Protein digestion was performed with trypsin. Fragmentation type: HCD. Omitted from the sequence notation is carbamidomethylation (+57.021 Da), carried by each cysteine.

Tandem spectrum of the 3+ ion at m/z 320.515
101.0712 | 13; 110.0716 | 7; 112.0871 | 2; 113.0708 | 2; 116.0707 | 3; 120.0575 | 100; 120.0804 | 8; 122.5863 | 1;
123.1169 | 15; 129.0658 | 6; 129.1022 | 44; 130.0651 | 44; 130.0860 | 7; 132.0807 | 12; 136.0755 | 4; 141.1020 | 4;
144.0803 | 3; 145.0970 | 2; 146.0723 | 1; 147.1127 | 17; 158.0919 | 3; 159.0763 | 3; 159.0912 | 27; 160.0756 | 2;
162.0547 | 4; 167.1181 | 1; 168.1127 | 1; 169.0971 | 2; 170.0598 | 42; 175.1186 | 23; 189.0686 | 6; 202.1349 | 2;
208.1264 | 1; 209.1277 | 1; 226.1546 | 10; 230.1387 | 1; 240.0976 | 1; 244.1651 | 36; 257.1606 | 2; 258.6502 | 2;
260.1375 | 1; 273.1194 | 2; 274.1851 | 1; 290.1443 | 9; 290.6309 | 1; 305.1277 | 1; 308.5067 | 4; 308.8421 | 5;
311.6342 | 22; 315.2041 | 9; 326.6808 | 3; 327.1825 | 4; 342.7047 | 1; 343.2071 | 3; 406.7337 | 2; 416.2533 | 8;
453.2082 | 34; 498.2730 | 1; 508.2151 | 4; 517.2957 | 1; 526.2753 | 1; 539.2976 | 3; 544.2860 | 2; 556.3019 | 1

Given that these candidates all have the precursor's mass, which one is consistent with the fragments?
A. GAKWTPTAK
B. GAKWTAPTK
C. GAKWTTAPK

GAKWTTAPK (C).

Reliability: 99%
Fragment ions: 101.07 -> a2 | 120.08 -> b3-H2O^2 | 122.59 -> y2^2 | 129.07 -> b2 | 129.10 -> y1-H2O | 130.09 -> y1-NH3 | 147.11 -> y1 | 159.09 -> imm(W) | 226.15 -> y2-H2O | 244.17 -> y2 | 257.16 -> b3 | 315.20 -> y3 | 416.25 -> y4 | 517.30 -> y5 | 526.28 -> b5-H2O | 544.29 -> b5